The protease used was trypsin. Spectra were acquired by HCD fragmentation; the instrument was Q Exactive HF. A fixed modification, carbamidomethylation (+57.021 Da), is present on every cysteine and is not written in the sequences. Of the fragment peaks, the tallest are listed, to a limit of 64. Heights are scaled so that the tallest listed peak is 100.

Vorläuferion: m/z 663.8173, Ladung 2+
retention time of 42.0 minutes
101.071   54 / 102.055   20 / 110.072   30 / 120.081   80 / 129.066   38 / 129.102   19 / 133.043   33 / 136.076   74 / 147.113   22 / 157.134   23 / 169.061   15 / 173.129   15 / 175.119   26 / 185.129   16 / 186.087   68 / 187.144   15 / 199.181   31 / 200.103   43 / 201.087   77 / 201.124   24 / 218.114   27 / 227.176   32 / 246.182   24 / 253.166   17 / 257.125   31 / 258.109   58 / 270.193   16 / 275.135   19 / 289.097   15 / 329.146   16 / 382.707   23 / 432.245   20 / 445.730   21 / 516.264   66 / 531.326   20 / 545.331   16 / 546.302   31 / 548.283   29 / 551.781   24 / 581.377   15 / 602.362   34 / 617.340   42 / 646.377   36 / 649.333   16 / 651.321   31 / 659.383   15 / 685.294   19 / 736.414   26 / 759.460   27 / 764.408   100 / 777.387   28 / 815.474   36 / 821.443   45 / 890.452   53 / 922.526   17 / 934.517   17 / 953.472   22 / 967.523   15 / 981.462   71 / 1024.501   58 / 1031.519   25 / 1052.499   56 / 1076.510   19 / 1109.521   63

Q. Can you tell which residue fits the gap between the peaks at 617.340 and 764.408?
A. That is a gap of 147.068, so it matches phenylalanine (F) (residue mass 147.068).

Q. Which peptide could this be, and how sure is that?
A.
  LRFEAFGCAGQA (prob. 99%)

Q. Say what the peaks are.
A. 101.07 (Imm-Q) | 102.06 (Imm-E) | 120.08 (Imm-F) | 133.04 (Imm-C(cam)) | 200.10 (y2-18) | 201.09 (y2-17) | 218.11 (y2) | 253.17 (b2-17) | 257.13 (y3-18) | 258.11 (y3-17) | 270.19 (b2) | 275.14 (y3) | 289.10 (GCA internal) | 329.15 (y4-17) | 382.71 (b6(2+)) | 546.30 (b4) | 617.34 (b5) | 736.41 (a6) | 764.41 (b6) | 953.47 (a8) | 981.46 (b8) | 1024.50 (a9) | 1052.50 (b9) | 1109.52 (b10)

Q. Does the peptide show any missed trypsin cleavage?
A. 1 found, after R2.

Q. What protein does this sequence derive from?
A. Fructose-bisphosphate aldolase, chromosomal (cbbAC, Q59100), residues 318 to 329 (other genes whose proteins hold it: 1).

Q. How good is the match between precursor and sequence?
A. That is an error of +1.0 ppm, since the calculated m/z is 663.8166.